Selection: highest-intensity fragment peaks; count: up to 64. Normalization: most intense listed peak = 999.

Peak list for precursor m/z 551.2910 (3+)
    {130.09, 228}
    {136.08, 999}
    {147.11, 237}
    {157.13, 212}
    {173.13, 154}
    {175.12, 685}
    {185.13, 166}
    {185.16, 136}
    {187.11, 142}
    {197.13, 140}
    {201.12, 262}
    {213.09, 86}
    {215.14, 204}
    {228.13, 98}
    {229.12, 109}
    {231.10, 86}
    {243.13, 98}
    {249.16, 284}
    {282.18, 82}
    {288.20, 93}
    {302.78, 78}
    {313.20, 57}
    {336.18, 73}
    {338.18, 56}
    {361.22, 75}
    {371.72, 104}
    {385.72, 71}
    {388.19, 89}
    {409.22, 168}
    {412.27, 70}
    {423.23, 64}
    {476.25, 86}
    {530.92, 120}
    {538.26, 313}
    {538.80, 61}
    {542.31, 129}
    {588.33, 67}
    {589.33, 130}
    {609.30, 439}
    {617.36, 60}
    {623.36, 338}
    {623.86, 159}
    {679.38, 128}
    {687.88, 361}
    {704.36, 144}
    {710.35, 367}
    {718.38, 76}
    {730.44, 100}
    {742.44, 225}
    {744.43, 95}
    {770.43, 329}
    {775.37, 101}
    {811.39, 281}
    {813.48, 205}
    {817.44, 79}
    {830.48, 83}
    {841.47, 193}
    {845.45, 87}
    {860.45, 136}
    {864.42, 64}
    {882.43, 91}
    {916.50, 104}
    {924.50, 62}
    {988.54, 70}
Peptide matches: no peptide assigned
Precursor neutral mass: 1650.851 Da

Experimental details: Cleavage enzyme: trypsin. Instrument for these spectra: Q Exactive.